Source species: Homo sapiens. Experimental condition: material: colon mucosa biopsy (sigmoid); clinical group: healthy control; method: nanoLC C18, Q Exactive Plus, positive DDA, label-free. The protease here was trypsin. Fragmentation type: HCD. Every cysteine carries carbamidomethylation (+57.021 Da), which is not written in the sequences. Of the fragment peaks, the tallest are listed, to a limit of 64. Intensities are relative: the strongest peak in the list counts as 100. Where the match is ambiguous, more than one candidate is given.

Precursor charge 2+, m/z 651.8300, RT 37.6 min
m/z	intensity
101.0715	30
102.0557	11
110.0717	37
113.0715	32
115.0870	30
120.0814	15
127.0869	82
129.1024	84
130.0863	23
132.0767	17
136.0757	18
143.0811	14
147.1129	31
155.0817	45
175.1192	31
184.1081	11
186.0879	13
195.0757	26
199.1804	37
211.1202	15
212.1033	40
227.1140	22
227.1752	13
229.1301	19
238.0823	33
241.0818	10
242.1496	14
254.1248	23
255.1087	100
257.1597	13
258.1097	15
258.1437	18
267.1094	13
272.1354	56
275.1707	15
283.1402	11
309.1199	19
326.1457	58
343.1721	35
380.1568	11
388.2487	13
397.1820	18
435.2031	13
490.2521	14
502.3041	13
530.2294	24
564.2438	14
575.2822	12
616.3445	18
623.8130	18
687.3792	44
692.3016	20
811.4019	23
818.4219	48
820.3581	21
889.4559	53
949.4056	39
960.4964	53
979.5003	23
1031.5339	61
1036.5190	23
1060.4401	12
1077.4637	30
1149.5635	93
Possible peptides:
  NR(cit)AAAMANNLQK, 0.90
PTMs: citrullination on R2
Formula: C52H91N19O18S
Bond coverage: 10 of 11
Source protein: RNA-binding protein 39 (RBM39, Q14498)
Stretches of unproven order: N1-R2
Identified fragments:
101.0715	30	imm. Q
102.0557	11	none
110.0717	37	none
113.0715	32	none
115.0870	30	none
120.0814	15	none
127.0869	82	none
129.1024	84	y1-H2O
130.0863	23	y1-NH3
132.0767	17	none
136.0757	18	none
143.0811	14	none
147.1129	31	y1
155.0817	45	none
175.1192	31	none
184.1081	11	none
186.0879	13	none
195.0757	26	none
199.1804	37	none
211.1202	15	none
212.1033	40	none
227.1140	22	none
227.1752	13	none
229.1301	19	none
238.0823	33	none
241.0818	10	none
242.1496	14	none
254.1248	23	b2-H2O
255.1087	100	b2-NH3
257.1597	13	y2-H2O
258.1097	15	none
258.1437	18	y2-NH3
267.1094	13	none
272.1354	56	b2
275.1707	15	y2
283.1402	11	none
309.1199	19	none
326.1457	58	b3-NH3
343.1721	35	b3
380.1568	11	none
388.2487	13	y3
397.1820	18	b4-NH3
435.2031	13	none
490.2521	14	none
502.3041	13	y4
530.2294	24	none
564.2438	14	none
575.2822	12	none
616.3445	18	y5
623.8130	18	none
687.3792	44	y6
692.3016	20	none
811.4019	23	none
818.4219	48	y7
820.3581	21	none
889.4559	53	y8
949.4056	39	none
960.4964	53	y9
979.5003	23	none
1031.5339	61	y10
1036.5190	23	none
1060.4401	12	none
1077.4637	30	none
1149.5635	93	none